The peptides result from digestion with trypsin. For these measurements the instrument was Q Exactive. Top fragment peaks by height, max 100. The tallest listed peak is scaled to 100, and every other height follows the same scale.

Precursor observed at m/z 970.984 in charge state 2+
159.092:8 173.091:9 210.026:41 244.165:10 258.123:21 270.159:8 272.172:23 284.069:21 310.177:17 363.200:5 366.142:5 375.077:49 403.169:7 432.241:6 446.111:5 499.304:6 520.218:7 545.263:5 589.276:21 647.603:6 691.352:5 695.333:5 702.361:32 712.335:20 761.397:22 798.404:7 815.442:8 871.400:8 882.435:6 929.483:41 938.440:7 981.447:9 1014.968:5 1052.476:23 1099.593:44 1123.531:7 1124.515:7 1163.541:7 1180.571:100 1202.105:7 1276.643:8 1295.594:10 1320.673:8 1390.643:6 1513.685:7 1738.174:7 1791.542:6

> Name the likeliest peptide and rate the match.
#1 KIWAFDPNSGLC[+57.0215]LEYK (99%)

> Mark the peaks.
* 310.177 = y2
* 712.335 = y5
* 882.435 = y7
* 1180.571 = y10
* 1295.594 = y11
* 1513.685 = y13
* 499.304 = b4
* 761.397 = b6
* 695.333 = b12++
* 1163.541 = y10-NH3
* 520.218 = internal WAFD
* 159.092 = imm(W)

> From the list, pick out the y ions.
y2, y5, y7, y10, y11 and y13.

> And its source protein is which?
Protein AMBP (AMBP, B5XD04), residues 307 to 322.

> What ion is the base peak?
Peak m/z 1180.571 -> y10: the last 10 residues (PNSGLCLEYK), charge 1+.

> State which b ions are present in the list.
b4, b6 and b12.